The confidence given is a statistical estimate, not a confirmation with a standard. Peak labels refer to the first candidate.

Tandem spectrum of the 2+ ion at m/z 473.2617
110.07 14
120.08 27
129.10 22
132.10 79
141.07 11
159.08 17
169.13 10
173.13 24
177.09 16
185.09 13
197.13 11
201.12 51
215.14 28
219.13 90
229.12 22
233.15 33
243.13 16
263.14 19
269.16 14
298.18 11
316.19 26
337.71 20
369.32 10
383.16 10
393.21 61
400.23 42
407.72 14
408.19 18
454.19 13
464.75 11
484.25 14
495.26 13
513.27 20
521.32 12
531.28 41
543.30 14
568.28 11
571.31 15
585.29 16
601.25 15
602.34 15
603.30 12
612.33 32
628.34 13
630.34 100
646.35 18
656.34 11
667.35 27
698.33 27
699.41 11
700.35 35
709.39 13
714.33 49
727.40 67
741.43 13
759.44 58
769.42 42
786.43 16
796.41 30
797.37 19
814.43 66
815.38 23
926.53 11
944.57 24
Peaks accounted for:
| m/z | ion |
|---|---|
| 132.10 | y1 +L |
| 219.13 | y2 +S |
| 316.19 | y3 +P |
| 571.31 | y6 +PAS |
| 543.30 | b5 |
| 630.34 | b6 +S |
| 814.43 | b8 +PS |
| 407.72 | b8++ |
| 201.12 | y2-H2O |
| 298.18 | y3-H2O |
| 612.33 | b6-H2O |
| 796.41 | b8-H2O |
| 602.34 | a6 |
| 786.43 | a8 |
| 120.08 | immonium F |
Sequences that fit:
* FARPASPSL, 99%
Modifications: none; Chemical formula: C43H68N12O12; Calculated monoisotopic mass: 944.5080 Da; Precursor error: +0.9 ppm; Bond coverage: 5 of 8; Source protein: RelA-associated inhibitor (PPP1R13L, Q8WUF5); Taxon: Homo sapiens; Measured neutral mass: 944.509 Da

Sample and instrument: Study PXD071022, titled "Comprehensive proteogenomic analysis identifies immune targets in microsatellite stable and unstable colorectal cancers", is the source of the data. This one is from Homo sapiens. Conditions of this sample: material: primary tumor tissue (large intestine); clinical group: colorectal adenocarcinoma; extract: HLA class I peptides (W6/32 immunoprecipitation). Protease: none. For these measurements the instrument was Orbitrap Ascend.